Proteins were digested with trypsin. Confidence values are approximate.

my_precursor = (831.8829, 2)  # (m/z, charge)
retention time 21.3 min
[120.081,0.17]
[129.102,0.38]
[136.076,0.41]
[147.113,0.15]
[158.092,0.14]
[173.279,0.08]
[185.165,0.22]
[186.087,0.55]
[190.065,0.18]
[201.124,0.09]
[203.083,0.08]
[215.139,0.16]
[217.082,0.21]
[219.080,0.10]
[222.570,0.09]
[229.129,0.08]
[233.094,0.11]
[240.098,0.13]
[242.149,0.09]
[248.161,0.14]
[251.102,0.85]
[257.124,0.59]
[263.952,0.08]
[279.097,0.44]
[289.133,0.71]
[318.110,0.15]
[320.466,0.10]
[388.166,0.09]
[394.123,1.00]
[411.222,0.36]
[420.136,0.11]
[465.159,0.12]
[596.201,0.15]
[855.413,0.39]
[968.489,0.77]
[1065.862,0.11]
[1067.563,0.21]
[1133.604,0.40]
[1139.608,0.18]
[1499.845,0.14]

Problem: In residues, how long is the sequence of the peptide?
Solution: It has 14 residues.

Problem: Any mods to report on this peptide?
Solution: Yes, namely deamidation on N9.

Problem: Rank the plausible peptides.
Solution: DYDMAVITN(+0.98)DIYTK
ID confidence: high, 95%

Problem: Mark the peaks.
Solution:
mz,ion
394.12,b3+
251.10,a2+
968.49,y8+
279.10,b2+
136.08,Y immonium
855.41,y7+
129.10,y1-H2O+
411.22,y3+
1067.56,y9+
217.08,int(TN(+0.98))
215.14,int(IT)
147.11,y1+
318.11,int(DMA)
596.20,b5+
248.16,y2+
203.08,int(MA)

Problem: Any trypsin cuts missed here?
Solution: None were missed.

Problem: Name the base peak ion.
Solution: m/z 394.123, ion b3+, the first 3 residues (DYD), charge 1+.